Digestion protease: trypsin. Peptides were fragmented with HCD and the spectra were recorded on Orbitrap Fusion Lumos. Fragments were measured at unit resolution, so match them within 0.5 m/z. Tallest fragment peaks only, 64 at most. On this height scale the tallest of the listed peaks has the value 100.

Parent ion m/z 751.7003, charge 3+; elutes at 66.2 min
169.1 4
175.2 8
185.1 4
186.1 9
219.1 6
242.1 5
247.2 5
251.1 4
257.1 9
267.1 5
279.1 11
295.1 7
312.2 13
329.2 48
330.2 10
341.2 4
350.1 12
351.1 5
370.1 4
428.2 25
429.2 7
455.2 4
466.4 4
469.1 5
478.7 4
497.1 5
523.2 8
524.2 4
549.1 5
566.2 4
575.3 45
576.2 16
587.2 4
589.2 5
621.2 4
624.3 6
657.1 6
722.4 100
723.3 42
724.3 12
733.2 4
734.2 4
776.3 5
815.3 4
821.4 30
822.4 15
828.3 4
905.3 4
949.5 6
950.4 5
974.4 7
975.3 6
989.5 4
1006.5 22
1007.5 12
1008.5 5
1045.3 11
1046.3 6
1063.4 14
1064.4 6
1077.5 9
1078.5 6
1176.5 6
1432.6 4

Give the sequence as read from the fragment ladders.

Precursor neutral mass is 2252.079 Da (m/z 751.7003, charge state 3+).

y ladder, starting at 19.018 for water plus a proton, read from the C-terminus:
y1 175.2: +156.2 = R
y3 329.2: +154.0 = possibly G + P
y4 428.2: +99.0 = V
y5 575.3: +147.1 = F
y6 722.4: +147.1 = F
y7 821.4: +99.0 = V
y8 949.5: +128.1 = K/Q
y9 1006.5: +57.0 = G
y10 1077.5: +71.0 = A
Spacing between the final y ion and MH+: 1175.6 = an unassigned stretch

Stepping through the b ions from the N-terminus, beginning from a proton (1.007):
b2 279.1: +278.1 = possibly D + Y, or F + M, or M + M(+15.99)
b3 350.1: +71.0 = A
b4 497.1: +147.0 = F
b5 657.1: +160.0 = C(+57.02)
b7 905.3: +248.2 = possibly F + T, or M(+15.99) + T
b9 1063.4: +158.1 = possibly A + S, or G + T
b10 1176.5: +113.1 = L/I
b(n) 1432.6: +256.1 = maybe K/Q + K/Q

Sequence with mass gaps: <278.1>AFC[Carbamidomethyl]<248.2><158.1>LAG(K/Q)VFFV<154.0>R. Mass does not tell L from I, so L stands for either.

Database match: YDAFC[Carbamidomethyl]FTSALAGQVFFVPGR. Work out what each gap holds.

Gap 278.1 -> YD (278.090)
Gap 248.2 -> FT (248.116)
Gap 158.1 -> SA (158.069)
Gap 154.0 -> PG (154.074)
Its calculated mass is 2252.072 Da, and the precursor gives 2252.079.

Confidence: almost certain, 99%
Fragment ions:
175.2,y1
251.1,a2
279.1,b2
312.2,y3-NH3
329.2,y3
350.1,b3
428.2,y4
429.2,y4 isotope
497.1,b4
575.3,y5
576.2,y5 isotope
624.3,b11++
657.1,b5
722.4,y6
723.3,y6 isotope
776.3,a6
821.4,y7
822.4,y7 isotope
905.3,b7
949.5,y8
974.4,b8-H2O
989.5,y9-NH3
1006.5,y9
1007.5,y9 isotope
1045.3,b9-H2O or y19++
1063.4,b9
1064.4,b9 isotope
1077.5,y10
1078.5,y10 isotope
1176.5,b10
1432.6,b13